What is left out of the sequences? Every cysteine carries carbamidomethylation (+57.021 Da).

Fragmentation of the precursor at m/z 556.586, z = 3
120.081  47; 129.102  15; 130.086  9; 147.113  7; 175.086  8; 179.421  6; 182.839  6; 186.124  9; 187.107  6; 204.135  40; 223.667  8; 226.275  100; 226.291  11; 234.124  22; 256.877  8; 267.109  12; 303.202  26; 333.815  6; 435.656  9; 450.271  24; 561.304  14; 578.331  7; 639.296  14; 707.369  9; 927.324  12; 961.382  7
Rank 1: NFEHFNDGEQFVGK - near certain, 99%
Mods: none
Molecular formula: C75H102N20O24
Intensity explained: 61%
Cleavages seen: 7 of 13
Protein's organism: Chlamydomonas reinhardtii
Neutral mass: 1666.736 Da
Order not shown by the fragments: N1-E3, H4-G8
Explained peaks: 147.113 is y1, 204.135 is y2, 303.202 is y3, 450.271 is y4, 578.331 is y5, 707.369 is y6, 639.296 is y11++, 961.382 is b8, 129.102 is y1-H2O, 130.086 is y1-NH3, 186.124 is y2-H2O, 187.107 is y2-NH3, 561.304 is y5-NH3, 234.124 is a2, 267.109 is internal-EH, 120.081 is immonium F

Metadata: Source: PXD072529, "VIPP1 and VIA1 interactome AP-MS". Species in the dataset: Synechocystis sp. PCC 6803 and Chlamydomonas reinhardtii. Sample conditions: extract: co-immunoprecipitation eluate, in-gel trypsin digest. The sample was digested using trypsin. Fragment ions were generated by HCD.